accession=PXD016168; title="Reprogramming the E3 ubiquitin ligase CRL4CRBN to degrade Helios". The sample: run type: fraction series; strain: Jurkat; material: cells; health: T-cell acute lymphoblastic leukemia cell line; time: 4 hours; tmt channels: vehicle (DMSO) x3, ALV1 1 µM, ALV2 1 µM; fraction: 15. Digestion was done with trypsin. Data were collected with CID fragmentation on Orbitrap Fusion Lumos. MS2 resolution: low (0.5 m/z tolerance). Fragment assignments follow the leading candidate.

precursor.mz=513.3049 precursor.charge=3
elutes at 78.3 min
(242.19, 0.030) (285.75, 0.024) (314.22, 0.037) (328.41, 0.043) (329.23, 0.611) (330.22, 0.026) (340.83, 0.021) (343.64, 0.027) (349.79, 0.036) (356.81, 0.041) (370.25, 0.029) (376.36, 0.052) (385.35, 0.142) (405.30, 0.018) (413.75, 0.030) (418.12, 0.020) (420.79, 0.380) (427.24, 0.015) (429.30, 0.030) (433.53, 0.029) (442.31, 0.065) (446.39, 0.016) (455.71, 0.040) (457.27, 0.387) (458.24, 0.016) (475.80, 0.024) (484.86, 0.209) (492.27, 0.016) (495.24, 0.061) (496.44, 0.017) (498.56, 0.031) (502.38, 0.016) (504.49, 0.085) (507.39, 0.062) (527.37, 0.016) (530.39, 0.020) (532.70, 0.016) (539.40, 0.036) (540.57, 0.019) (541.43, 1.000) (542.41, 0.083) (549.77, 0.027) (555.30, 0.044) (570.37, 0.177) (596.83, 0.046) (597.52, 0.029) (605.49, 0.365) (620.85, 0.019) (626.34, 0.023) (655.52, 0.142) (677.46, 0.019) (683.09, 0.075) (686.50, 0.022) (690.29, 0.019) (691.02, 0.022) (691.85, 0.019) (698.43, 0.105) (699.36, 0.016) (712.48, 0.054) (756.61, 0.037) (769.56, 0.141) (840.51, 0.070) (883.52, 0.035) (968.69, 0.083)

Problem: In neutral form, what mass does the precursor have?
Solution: 1536.893 Da, where the mass equals 3 times (m/z − 1.00728).

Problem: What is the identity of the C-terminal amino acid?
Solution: Arginine, i.e. R.

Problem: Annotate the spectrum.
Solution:
- 329.23: y3 +PGR
- 457.27: y4 +Q
- 570.37: y5 +L
- 285.75: y5 2+
- 698.43: y6 +Q
- 349.79: y6 2+
- 413.75: y8 2+ +GA
- 883.52: y9 +G
- 442.31: y9 2+
- 555.30: y11 2+ +LL
- 429.30: b2 +(+229.16)-AQ
- 655.52: b4 +LL
- 712.48: b5 +G
- 840.51: b7 +GA
- 420.79: b7 2+
- 968.69: b8 +Q
- 484.86: b8 2+
- 541.43: b9 2+ +L
- 605.49: b10 2+ +Q
- 385.35: y7 2+ or b6 2+
- 769.56: b6 or y7
- 458.24: y4 13C
- 699.36: y6 13C

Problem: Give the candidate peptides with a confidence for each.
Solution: (+229.16)-AQLLGGAQLQPGR
ID confidence: confident, 99%
Close rivals: none

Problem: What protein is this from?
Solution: Protein PAT1 homolog 1 (PATL1, Q86TB9), residues 264 to 276.

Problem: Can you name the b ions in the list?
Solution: b2, b4, b5, b7, b8, b9 and b10.